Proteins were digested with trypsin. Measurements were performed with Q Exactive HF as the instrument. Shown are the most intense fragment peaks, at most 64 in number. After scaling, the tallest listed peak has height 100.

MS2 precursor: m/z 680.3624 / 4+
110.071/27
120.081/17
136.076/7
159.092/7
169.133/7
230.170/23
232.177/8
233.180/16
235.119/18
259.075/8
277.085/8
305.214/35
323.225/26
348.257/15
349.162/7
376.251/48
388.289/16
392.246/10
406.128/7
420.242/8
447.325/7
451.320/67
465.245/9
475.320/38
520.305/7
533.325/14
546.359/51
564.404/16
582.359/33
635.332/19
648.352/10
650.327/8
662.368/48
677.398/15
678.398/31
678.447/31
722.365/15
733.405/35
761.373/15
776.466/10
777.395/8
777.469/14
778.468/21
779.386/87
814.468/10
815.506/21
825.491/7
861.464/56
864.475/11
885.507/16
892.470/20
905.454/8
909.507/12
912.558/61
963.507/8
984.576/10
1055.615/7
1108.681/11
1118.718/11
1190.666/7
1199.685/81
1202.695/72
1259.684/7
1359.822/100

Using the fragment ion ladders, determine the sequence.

For precursor m/z 680.3624 and charge 4+: neutral mass 2717.420 Da.

Stepping through the y ions from the C-terminus, beginning from water plus a proton (19.018):
y1 451.320: +432.302 = K(+304.21)
y2 564.404: +113.084 = L/I
y3 678.447: +114.043 = N
y4 815.506: +137.059 = H
y5 912.558: +97.052 = P
y7 1108.681: +196.123 = a gap, perhaps P + V
From: last y ion; to: whole peptide (MH+); difference: 1609.75 = a stretch of undetermined residues

The b-ion series, read from the N-terminus, with a start of 1.007 (one proton):
b1 392.246: +391.239 = S with the terminal +304.21
b2 520.305: +128.059 = Q
b3 635.332: +115.027 = D
b4 722.365: +87.033 = S
b5 779.386: +57.021 = G
b6 892.470: +113.084 = L/I
b7 963.507: +71.037 = A

From b 963.507, y 1108.681 and the neutral mass: 647.25 = a stretch of undetermined residues

That gives (+304.21)-SQDSGLA<647.25><196.123>PHNLK(+304.21); these steps do not settle the rest. I and L are not distinguished.

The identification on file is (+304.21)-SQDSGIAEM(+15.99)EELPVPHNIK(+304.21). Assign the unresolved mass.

647.25 = EM(+15.99)EEL (calculated 647.247)
196.123 = PV (calculated 196.121)
The whole peptide comes to 2717.419 Da, against 2717.420 measured.

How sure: confident, 99%
Marked peaks: 779.386 -> b5 | 451.320 -> y1 | 912.558 -> y5 | 305.214 -> whole tag | 678.447 -> y3 | 110.071 -> immonium H | 815.506 -> y4 | 892.470 -> b6 | 635.332 -> b3 | 564.404 -> y2 | 761.373 -> b5-H2O | 722.365 -> b4 | 864.475 -> a6 | 1108.681 -> y7 | 392.246 -> b1 | 963.507 -> b7 | 520.305 -> b2 | 406.128 -> int(EM(+15.99)E) | 349.162 -> int(PHN)